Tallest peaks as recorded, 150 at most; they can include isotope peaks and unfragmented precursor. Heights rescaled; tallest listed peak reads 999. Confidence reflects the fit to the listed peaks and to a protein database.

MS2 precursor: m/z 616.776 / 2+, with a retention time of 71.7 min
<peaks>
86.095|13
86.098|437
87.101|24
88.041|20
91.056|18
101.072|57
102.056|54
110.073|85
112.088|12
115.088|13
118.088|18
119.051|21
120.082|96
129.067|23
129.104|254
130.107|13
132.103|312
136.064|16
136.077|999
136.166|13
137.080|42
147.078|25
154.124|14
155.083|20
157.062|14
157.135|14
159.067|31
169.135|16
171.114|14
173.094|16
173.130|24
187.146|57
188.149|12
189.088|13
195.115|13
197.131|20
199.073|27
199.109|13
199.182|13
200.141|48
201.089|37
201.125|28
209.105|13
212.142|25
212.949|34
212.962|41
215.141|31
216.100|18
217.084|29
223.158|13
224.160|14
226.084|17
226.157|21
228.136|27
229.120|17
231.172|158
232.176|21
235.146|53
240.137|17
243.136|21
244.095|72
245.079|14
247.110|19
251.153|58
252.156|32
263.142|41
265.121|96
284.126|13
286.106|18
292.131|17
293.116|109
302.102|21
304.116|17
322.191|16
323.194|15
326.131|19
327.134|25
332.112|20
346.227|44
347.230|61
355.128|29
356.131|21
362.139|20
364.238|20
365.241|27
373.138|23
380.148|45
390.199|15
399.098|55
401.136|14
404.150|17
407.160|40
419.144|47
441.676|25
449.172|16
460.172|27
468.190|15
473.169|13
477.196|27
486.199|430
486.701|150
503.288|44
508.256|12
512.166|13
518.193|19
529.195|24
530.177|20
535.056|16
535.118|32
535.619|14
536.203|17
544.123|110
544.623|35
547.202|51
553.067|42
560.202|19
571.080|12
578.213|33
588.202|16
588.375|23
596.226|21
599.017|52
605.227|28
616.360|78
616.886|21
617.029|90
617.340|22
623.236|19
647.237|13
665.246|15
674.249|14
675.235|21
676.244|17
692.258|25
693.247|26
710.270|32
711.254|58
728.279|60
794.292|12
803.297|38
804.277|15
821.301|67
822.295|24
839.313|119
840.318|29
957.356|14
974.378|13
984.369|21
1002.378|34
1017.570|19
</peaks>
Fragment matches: 136.08 is imm(Y), 86.10 is imm(L/I), 132.10 is y1, 231.17 is y2, 839.31 is b7, 293.12 is b2, 265.12 is a2, 244.10 is int DQ, 821.30 is b7-H2O, 711.25 is b6, 101.07 is imm(Q), 102.06 is imm(E), 235.15 is int YV-CO, 419.14 is int SSED, 380.15 is b3, 137.08 is imm(Y) M+1, 263.14 is int YV, 407.16 is int DQY, 1002.38 is b8, 578.21 is b5-H2O, 840.32 is b7 M+1, 217.08 is int ES, 355.13 is int EDQ-H2O, 460.17 is int SEDQ, 199.07 is int ES-H2O, 693.25 is b6-H2O, 87.10 is imm(L/I) M+1, 822.30 is b7-H2O M+1, 373.14 is int EDQ, 232.18 is y2 M+1, 984.37 is b8-H2O, 596.23 is b5, 362.14 is b3-H2O, 88.04 is imm(D), 332.11 is int SED, 286.11 is int ESS-H2O, 216.10 is int DQ-CO, 536.20 is int EDQY, 292.13 is int QY, 304.12 is int ESS, 449.17 is b4-H2O, 245.08 is int ED, 974.38 is a8, 189.09 is int ES-CO
First choice: YESSEDQYVL
Match probability: 99%
Molecular formula: C54H77N11O22
Theoretical neutral mass: 1231.5245 Da
Share of listed intensity explained: 49%
Cleavages seen: 7 of 9
Taxon: Homo sapiens
Order taken from the database: Y1-E2, S4-E5

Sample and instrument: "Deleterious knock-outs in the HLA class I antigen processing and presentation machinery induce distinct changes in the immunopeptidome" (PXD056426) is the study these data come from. The analysed material came from Homo sapiens. Conditions of this sample: strain: HAP1; material: cultured cells; extract: HLA class I immunopeptides (W6/32 immunoprecipitation). Peptides analyzed as is, no protease digest. Instrument = Q Exactive HF; fragmentation = HCD.